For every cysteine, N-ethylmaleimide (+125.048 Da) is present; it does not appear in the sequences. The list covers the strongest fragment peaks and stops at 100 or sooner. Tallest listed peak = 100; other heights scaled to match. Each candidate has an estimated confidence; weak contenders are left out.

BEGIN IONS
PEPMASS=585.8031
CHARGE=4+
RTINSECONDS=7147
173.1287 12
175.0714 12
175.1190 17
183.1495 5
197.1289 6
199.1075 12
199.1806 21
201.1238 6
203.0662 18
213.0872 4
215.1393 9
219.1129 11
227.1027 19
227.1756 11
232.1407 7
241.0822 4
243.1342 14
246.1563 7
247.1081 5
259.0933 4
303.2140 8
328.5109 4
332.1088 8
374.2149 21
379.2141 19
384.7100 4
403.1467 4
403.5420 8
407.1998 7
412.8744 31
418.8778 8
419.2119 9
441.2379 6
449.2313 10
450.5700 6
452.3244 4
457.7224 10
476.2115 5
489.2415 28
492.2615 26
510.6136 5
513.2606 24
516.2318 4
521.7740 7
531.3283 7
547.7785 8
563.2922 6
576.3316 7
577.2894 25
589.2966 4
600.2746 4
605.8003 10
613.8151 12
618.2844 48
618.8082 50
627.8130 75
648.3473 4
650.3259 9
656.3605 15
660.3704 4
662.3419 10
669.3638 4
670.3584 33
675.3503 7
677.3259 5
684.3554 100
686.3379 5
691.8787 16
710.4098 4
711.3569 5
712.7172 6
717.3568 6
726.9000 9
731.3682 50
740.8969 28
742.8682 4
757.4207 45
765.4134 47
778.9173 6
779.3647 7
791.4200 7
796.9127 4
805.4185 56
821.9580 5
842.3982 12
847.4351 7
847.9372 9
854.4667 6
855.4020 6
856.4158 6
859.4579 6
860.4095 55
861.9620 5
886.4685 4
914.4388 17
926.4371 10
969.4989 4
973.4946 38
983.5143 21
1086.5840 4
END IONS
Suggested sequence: REGRPTAEQQTLIELEDQAR, 0.99
Mods: none
Formula: C96H162N32O36
Intensity explained: 53%
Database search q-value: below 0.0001
Protein match: Staphylococcal nuclease domain-containing protein 1 (Tudor-SN, Q9W0S7)
Residues: 139-158
Organism: Drosophila melanogaster
Neutral mass: 2339.183 Da
Stretches of unproven order: R1-A7
Annotation:
- y1, 175.12
- TL-H2O internal, 197.13
- PT internal, 199.11
- LI-CO internal, 199.18
- TL internal, 215.14
- LI internal, 227.18
- IE internal, 243.13
- y2, 246.16
- y3, 374.21
- b7^2+, 384.71
- b11^3+, 418.88
- b11^3+ isotope, 419.21
- b8^2+, 449.23
- y4, 489.24
- b9^2+, 513.26
- b10^2+, 577.29
- y5-H2O, 600.27
- y5, 618.28
- b11-H2O^2+, 618.81
- b11^2+, 627.81
- b12-H2O^2+, 675.35
- b12^2+, 684.36
- y6, 731.37
- b13^2+, 740.90
- b14-NH3^2+, 796.91
- b14^2+, 805.42
- y7-H2O, 842.40
- y7, 860.41
- b15^2+, 861.96
- y8, 973.49
- y9, 1086.58

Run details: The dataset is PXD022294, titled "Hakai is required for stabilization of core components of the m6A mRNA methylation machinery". Species sampled: Drosophila melanogaster. The sample: strain: S2R+; material: cells; genotype: control knockdown (lacZ dsRNA). Proteolysis was carried out with trypsin. Instrument: Q Exactive Plus, HCD.